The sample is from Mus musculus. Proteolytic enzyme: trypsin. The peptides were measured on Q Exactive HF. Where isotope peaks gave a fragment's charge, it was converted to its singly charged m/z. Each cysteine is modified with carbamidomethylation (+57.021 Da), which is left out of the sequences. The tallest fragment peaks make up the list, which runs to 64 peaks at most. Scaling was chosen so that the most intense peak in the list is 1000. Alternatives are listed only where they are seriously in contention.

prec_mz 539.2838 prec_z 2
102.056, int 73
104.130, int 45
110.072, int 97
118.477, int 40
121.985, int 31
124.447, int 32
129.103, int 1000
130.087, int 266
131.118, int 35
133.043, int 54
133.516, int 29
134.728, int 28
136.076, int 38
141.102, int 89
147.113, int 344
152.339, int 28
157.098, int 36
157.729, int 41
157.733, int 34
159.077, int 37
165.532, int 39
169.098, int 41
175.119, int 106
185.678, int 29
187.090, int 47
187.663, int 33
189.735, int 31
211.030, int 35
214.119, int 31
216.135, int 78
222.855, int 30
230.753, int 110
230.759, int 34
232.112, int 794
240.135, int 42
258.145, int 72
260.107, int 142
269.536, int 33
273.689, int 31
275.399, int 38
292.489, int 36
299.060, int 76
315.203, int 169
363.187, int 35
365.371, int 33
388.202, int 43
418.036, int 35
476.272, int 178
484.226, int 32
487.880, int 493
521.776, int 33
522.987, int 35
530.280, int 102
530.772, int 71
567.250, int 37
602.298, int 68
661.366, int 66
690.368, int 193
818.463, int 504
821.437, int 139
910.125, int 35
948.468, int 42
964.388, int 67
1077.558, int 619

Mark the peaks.
147.11 y1+ +K, 363.19 y3+ +SE, 476.27 y4+ +L, 690.37 y6+ +VD, 818.46 y7+ +K, 260.11 b2+ +CV, 388.20 b3+ +K, 602.30 b5+ +VD, 129.10 y1-H2O+, 130.09 y1-NH3+, 258.15 y2-H2O+, 133.04 a1+, 232.11 a2+, 530.28 precursor-H2O++, 530.77 precursor-NH3++, 1077.56 precursor+, 102.06 imm. E

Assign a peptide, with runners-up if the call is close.
CVKVDLSEK
ID confidence: 99%